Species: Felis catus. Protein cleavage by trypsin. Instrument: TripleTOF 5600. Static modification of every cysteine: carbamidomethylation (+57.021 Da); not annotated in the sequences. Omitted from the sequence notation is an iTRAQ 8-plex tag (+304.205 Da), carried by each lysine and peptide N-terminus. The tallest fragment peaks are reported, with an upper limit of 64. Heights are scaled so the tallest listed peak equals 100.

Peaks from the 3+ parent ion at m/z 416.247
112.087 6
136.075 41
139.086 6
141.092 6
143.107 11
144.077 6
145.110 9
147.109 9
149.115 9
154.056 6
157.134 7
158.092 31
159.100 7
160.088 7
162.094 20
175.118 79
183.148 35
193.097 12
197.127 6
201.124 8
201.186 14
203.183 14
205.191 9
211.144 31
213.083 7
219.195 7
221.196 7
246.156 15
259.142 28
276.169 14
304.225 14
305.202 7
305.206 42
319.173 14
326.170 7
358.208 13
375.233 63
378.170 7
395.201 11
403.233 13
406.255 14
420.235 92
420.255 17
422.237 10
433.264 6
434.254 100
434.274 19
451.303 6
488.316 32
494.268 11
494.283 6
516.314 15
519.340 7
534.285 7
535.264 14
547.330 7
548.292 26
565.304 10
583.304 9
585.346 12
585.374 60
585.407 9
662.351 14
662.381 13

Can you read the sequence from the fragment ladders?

With m/z 416.247 and charge 3+, the precursor has a neutral mass of 1245.719 Da.

Here is the y series, read from the C-terminus and starting from water plus a proton (19.018):
y1 175.118: +156.100 = R
y2 276.169: +101.051 = T
y3 375.233: +99.064 = V
y4 488.316: +113.083 = L/I
y5 585.374: +97.058 = P
Difference between MH+ and the last y ion: 661.35 = an unassigned stretch

Reading the b ions from the N-terminus, with a proton (1.007) as the start:
b1 434.254: +433.247 = E with the terminal +304.21
b2 547.330: +113.076 = L/I

Given the precursor mass, the b ion at 547.330 and the y ion at 585.374 break bonds that are 115.03 apart: D

The peptide EIDPIVTR is the match, with a theoretical mass of 1245.724 Da. The steps do not tell L from I, so the letters chosen there are not shown by the ladders.

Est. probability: 0.99
Fragment matches: b1 434.254, y1 175.118, y3 375.233, y5 585.374, y4 488.316, y1-NH3 158.092, y2-NH3 259.142, a1 406.255, y2 276.169, y3-NH3 358.208, int. IDP 326.170, a2 519.340, b2 547.330, R-NH3 immonium 112.087